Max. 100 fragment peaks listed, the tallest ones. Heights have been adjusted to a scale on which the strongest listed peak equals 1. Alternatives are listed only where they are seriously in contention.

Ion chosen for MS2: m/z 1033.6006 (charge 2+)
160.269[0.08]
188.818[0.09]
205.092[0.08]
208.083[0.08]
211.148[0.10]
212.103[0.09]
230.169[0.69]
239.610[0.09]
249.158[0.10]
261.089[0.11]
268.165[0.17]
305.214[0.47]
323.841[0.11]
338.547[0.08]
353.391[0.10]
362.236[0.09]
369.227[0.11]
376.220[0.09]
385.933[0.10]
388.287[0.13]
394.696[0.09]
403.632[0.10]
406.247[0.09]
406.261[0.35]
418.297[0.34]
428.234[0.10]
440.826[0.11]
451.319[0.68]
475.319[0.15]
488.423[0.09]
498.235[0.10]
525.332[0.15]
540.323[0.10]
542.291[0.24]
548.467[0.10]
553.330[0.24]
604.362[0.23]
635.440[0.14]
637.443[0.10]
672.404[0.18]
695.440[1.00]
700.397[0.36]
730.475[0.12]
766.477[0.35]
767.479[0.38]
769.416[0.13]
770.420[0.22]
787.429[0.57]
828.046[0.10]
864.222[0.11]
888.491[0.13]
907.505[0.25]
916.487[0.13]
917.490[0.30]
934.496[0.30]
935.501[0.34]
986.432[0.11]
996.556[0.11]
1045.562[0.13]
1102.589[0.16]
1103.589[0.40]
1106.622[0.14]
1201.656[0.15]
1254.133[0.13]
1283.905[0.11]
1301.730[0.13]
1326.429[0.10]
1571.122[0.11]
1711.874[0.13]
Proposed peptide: (tmtpro)-TFFSFPAVVAPFK(tmtpro), probability 0.99
Modified residues: a TMTpro tag on the N-terminus and a TMTpro tag on K13; Elemental formula: C91[13C]14H154N16[15N]4O22; Theoretical neutral mass: 2065.1898 Da; Mass error: -1.5 ppm; From protein: Glycine--tRNA ligase (GARS1, P41250); Location: 603-615; Protein's organism: Homo sapiens; Observed mass: 2065.187 Da
Identified fragments:
mz,ion
451.319,y1
695.440,y3
766.477,y4
406.261,b1
553.330,b2
700.397,b3
787.429,b4
934.496,b5
1102.589,b7
1201.656,b8
769.416,b4-H2O
916.487,b5-H2O
525.332,a2
672.404,a3
268.165,int. PAV
305.214,cleaved tag
935.501,b5 iso1

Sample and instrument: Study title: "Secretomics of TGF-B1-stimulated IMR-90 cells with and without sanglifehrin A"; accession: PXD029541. The sample comes from Homo sapiens. The sample: strain: IMR-90; material: lung fibroblast culture supernatant (secretome); method: TMT multiplexed, Orbitrap Fusion Lumos; extract: tryptic peptides. Protease used: trypsin.